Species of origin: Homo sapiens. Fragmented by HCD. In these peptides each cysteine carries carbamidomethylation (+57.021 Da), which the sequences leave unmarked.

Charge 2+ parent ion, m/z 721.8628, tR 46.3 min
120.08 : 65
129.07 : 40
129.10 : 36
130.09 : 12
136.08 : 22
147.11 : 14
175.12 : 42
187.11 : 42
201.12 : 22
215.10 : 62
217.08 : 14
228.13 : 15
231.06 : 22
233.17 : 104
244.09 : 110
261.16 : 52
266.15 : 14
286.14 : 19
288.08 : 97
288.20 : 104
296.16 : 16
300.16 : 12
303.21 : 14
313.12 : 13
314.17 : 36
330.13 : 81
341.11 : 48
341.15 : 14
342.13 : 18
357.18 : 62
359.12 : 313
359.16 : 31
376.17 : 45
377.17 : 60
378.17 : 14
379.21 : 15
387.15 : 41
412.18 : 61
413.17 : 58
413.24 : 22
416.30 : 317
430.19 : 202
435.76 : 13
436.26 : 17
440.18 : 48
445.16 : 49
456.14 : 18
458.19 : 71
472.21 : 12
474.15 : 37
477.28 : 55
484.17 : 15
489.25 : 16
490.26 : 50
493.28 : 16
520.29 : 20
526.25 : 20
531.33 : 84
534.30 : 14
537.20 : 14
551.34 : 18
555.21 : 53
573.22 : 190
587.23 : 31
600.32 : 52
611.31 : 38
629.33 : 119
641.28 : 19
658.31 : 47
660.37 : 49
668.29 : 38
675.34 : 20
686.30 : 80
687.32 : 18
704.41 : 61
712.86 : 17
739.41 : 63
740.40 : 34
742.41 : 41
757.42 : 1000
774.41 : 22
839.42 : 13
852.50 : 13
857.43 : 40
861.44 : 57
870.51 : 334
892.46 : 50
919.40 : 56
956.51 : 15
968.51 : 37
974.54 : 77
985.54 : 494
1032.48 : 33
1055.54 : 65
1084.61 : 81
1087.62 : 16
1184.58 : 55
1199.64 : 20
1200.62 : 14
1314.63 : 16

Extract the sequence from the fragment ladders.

Given a precursor m/z of 721.8628 and a charge of 2+, the neutral mass equals 1441.711 Da.

y-ion series, C-terminus onward, starting at 19.018 (water plus a proton):
y1 147.11: +128.09 = K
y2 303.21: +156.10 = R
y3 416.30: +113.09 = L/I
y4 531.33: +115.03 = D
y5 660.37: +129.04 = E
y6 757.42: +97.05 = P
y7 870.51: +113.09 = L/I
y8 985.54: +115.03 = D
y9 1084.61: +99.07 = V
y10 1199.64: +115.03 = D
Gap from the last y ion to MH+: 243.08 = tentatively D + Q, or E + N, order unknown

b series, read from the N-terminus, starting from a proton (1.007):
b? 129.07: +128.06 = tentatively Q, or A + G, order unknown
b? 244.09: +115.02 = D
b? 359.12: +115.03 = D
b? 458.19: +99.07 = V
b? 573.22: +115.03 = D
b? 686.30: +113.08 = L/I

Putting the steps together: (128.06 Da)DDVDLPEDLRK. This is not a full sequence. Any L could be I.

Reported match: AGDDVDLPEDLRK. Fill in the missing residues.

128.06 Da is AG, whose residues add up to 128.059.
Its calculated mass is 1441.705 Da, and the precursor gives 1441.711.

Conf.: 0.99
Assignments:
- b2, 129.07
- y1-H2O, 129.10
- y1-NH3, 130.09
- y1, 147.11
- internal-DV-CO, 187.11
- internal-DV, 215.10
- internal-DD, 231.06
- b3, 244.09
- internal-GDD, 288.08
- y2, 303.21
- internal-DDV, 330.13
- b4-H2O, 341.11
- internal-PED, 342.13
- b4, 359.12
- y6^2+, 379.21
- internal-GDDV, 387.15
- y3, 416.30
- a5, 430.19
- y7^2+, 435.76
- b5-H2O, 440.18
- internal-DDVD, 445.16
- b5, 458.19
- y4, 531.33
- b6-H2O, 555.21
- b6, 573.22
- y10^2+, 600.32
- y5, 660.37
- b7-H2O, 668.29
- b7, 686.30
- parent-H2O^2+, 712.86
- y6-H2O, 739.41
- y6-NH3, 740.40
- y6, 757.42
- y7-H2O, 852.50
- y7, 870.51
- y8-NH3, 968.51
- y8, 985.54
- y9, 1084.61
- y10, 1199.64